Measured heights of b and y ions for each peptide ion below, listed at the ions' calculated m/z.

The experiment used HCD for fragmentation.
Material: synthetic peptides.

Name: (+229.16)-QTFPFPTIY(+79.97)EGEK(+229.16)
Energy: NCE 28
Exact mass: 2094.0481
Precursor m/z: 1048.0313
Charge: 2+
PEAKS
358.229  0.28 (b1), 376.276  0.29 (y1),
459.276  0.35 (b2), 562.340  0.26 (y3),
606.345  1.00 (b3), 691.382  0.06 (y4),
703.398  0.04 (b4), 745.362  0.07 (y10++),
818.897  0.05 (y11++), 850.466  0.36 (b5),
934.412  0.09 (y5), 1161.651  0.08 (b8),
1245.597  0.34 (y8), 1489.718  0.61 (y10),
1533.723  0.09 (b10), 1636.786  0.07 (y11),
1719.787  0.09 (b12), 1737.834  0.16 (y12)
$$$$

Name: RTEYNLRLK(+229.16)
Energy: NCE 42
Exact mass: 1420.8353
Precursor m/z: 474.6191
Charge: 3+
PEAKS
376.276  1.00 (y1), 387.199  0.43 (b3),
467.249  0.10 (b7++), 489.360  0.69 (y2),
518.329  0.08 (y6++), 550.262  0.30 (b4),
582.851  0.16 (y7++), 633.374  0.45 (y8++),
664.305  0.42 (b5), 777.389  0.20 (b6)
$$$$

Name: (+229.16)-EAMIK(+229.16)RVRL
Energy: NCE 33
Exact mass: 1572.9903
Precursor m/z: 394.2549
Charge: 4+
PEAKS
288.203  0.04 (y2), 359.213  0.43 (b1),
387.271  0.17 (y3), 396.583  0.17 (b6+++),
405.936  0.48 (y8+++), 429.605  0.17 (b7+++),
430.250  1.00 (b2), 516.320  0.09 (b5++),
561.290  0.57 (b3)
$$$$

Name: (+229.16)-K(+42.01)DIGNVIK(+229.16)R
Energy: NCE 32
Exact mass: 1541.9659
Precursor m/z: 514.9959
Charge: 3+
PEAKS
175.119  0.17 (y1), 323.234  0.02 (y3++),
343.208  0.02 (b4++), 372.768  0.03 (y4++),
400.229  0.01 (b5++), 400.276  0.04 (b1),
429.790  0.01 (y5++), 449.763  0.03 (b6++),
458.301  0.03 (y6++), 514.843  1.00 (y7++),
532.377  0.01 (y2), 572.356  0.08 (y8++),
645.461  0.01 (y3), 684.934  0.13 (b8++),
799.451  0.09 (b5), 898.520  0.03 (b6)
$$$$

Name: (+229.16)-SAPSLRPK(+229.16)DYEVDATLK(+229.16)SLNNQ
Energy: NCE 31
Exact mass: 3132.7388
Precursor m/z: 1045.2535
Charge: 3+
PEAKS
317.202  0.17 (b1), 388.239  0.17 (b2),
421.258  0.08 (b6++), 705.927  1.00 (b9++),
851.980  0.17 (b11++), 901.514  0.08 (b12++),
932.536  0.08 (y6), 1217.705  0.25 (y9),
1373.761  0.08 (y20++)
$$$$

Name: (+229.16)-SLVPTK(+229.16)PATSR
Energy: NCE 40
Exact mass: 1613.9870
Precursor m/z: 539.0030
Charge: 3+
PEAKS
175.119  0.49 (y1), 262.151  0.06 (y2),
266.148  0.01 (y5++), 317.202  0.44 (b1),
363.199  0.05 (y3), 430.286  0.89 (b2),
434.236  0.04 (y4), 444.777  0.05 (y6++),
495.301  0.02 (y7++), 529.355  1.00 (b3),
531.289  0.44 (y5), 542.860  0.62 (b6++),
543.827  0.83 (y8++), 591.387  0.02 (b7++),
593.361  0.17 (y9++), 626.407  0.02 (b4),
626.905  0.11 (b8++), 649.903  0.07 (y10++),
677.429  0.06 (b9++), 720.945  0.16 (b10++),
727.455  0.05 (b5), 888.546  0.05 (y6),
989.594  0.06 (y7), 1086.647  0.77 (y8),
1185.715  0.06 (y9)
$$$$

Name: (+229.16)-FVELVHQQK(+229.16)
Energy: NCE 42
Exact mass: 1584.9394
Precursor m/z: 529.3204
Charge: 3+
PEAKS
376.276  0.32 (y1), 377.239  0.20 (b1),
385.230  0.11 (y4++), 476.307  0.22 (b2),
477.784  0.04 (b6++), 504.334  0.35 (y2),
541.813  0.02 (b7++), 605.350  1.00 (b3),
632.393  0.28 (y3), 718.434  0.66 (b4),
769.452  0.09 (y4), 817.502  0.26 (b5),
868.520  0.01 (y5)
$$$$

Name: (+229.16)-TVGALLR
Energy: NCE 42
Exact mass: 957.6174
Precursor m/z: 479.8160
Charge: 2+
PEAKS
175.119  1.00 (y1), 288.203  0.06 (y2),
331.218  0.19 (b1), 401.287  0.02 (y3),
430.286  0.07 (b2), 472.324  0.02 (y4),
487.308  0.27 (b3), 529.346  0.08 (y5),
558.345  0.63 (b4), 628.414  0.07 (y6),
671.429  0.22 (b5)
$$$$

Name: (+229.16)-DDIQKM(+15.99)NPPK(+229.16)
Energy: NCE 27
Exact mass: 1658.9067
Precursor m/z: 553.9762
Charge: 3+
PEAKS
237.168  0.02 (y2++), 285.694  0.63 (y3++),
376.276  0.27 (y1), 416.233  0.16 (y5++),
460.224  0.12 (b2), 473.328  0.56 (y2),
480.281  0.11 (y6++), 488.752  0.17 (b6++),
545.774  0.60 (b7++), 570.381  1.00 (y3),
573.308  0.14 (b3), 594.300  0.21 (b8++),
600.852  0.04 (y8++), 684.424  0.34 (y4),
701.367  0.38 (b4), 829.462  0.42 (b5),
831.460  0.08 (y5), 1090.540  0.06 (b7)
$$$$

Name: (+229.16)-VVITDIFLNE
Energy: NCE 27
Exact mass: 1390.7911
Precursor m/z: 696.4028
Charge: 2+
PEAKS
148.060  0.05 (y1), 262.103  0.37 (y2),
375.187  0.09 (y3), 428.307  0.03 (b2),
522.256  0.05 (y4), 541.391  0.10 (b3),
642.439  0.04 (b4), 757.466  0.64 (b5),
870.550  1.00 (b6), 1017.618  0.96 (b7),
1130.702  0.42 (b8)
$$$$

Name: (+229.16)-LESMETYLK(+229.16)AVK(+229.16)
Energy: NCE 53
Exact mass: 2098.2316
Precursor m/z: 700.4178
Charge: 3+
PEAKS
343.254  1.00 (b1), 376.276  0.85 (y1),
472.297  0.81 (b2), 475.344  0.20 (y2),
546.381  0.27 (y3), 559.329  0.67 (b3),
690.369  0.25 (b4), 705.442  0.04 (y8++),
819.412  0.48 (b5), 920.460  0.18 (b6),
1083.523  0.06 (b7)
$$$$

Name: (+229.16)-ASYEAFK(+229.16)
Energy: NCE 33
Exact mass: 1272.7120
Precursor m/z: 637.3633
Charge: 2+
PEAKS
301.207  0.99 (b1), 376.276  0.82 (y1),
388.239  0.62 (b2), 523.344  0.58 (y2),
551.303  0.39 (b3), 594.381  0.94 (y3),
680.345  1.00 (b4), 723.424  0.49 (y4),
751.382  0.63 (b5), 886.487  0.35 (y5),
898.451  0.33 (b6), 973.519  0.69 (y6)
$$$$